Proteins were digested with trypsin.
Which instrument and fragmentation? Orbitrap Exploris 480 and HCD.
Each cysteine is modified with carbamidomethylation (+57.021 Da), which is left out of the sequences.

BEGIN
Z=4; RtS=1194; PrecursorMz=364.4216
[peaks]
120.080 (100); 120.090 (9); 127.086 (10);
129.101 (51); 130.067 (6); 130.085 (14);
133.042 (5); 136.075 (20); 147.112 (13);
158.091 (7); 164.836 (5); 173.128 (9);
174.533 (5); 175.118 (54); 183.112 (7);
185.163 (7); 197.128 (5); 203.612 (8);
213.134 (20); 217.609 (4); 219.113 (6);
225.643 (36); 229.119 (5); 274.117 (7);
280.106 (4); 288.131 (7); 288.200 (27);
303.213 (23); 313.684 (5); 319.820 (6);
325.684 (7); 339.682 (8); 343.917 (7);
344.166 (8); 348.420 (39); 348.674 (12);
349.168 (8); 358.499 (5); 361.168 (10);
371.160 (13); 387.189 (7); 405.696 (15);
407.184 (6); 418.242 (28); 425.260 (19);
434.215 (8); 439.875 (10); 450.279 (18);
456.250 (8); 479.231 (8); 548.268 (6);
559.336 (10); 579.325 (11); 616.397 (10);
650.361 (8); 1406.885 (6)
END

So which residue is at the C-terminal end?
Arginine (R).

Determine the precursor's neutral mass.
Neutral mass = 4 × (m/z − 1.00728) = 1453.657 Da.

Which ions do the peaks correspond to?
y1 at 175.118, y2 at 303.213, y3 at 450.279, y3 2+ at 225.643, y4 at 579.325, y5 at 650.361, y5 2+ at 325.684, y6 2+ at 405.696, y7 2+ at 479.231, y7 3+ at 319.820, y1-NH3 at 158.091, b2-CH4SO at 183.112, b4-CH4SO at 434.215, a2 at 219.113, p-CH4SO 4+ at 348.420, Imm-F at 120.080, Imm-C(cam) at 133.042, p-CH4SO 4+ iso1 at 348.674

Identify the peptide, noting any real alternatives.
M(+15.99)VNHFCAEFKR
ID confidence: 99%
Alternatives: none in contention

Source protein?
Heat shock protein hsp-1 (hsp-1, P09446), residues 238 to 248.